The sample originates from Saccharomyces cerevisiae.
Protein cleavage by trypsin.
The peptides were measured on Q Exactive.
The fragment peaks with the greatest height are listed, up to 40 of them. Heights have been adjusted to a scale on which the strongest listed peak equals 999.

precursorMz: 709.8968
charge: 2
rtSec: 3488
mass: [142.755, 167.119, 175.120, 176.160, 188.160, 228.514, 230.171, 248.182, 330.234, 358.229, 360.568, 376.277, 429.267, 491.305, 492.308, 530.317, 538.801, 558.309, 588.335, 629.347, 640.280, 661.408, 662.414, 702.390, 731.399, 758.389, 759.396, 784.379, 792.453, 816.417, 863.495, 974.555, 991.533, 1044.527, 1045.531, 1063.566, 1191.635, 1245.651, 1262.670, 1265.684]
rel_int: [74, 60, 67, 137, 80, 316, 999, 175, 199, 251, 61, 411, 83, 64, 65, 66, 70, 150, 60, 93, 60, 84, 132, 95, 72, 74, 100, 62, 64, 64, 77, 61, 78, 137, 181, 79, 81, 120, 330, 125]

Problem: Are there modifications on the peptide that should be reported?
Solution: Yes, namely a TMT 6/10/11-plex tag on the N-terminus and a TMT 6/10/11-plex tag on K9.

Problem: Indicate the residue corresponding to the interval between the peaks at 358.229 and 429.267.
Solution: The separation is 71.038, consistent with alanine (A) at residue mass 71.037.

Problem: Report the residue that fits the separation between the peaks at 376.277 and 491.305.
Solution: gap=115.028; residue=aspartate (D); residue mass=115.027

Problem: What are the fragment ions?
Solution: 230.171 tag ion, 330.234 a1, 358.229 b1, 376.277 y1, 429.267 b2, 491.305 y2, 530.317 a3, 558.309 b3, 629.347 b4, 661.408 y4, 758.389 b5

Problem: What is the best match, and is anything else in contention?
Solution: [TMT6plex]-QAEAEGLDK[TMT6plex] (0.99)

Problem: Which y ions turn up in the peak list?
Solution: y1, y2 and y4.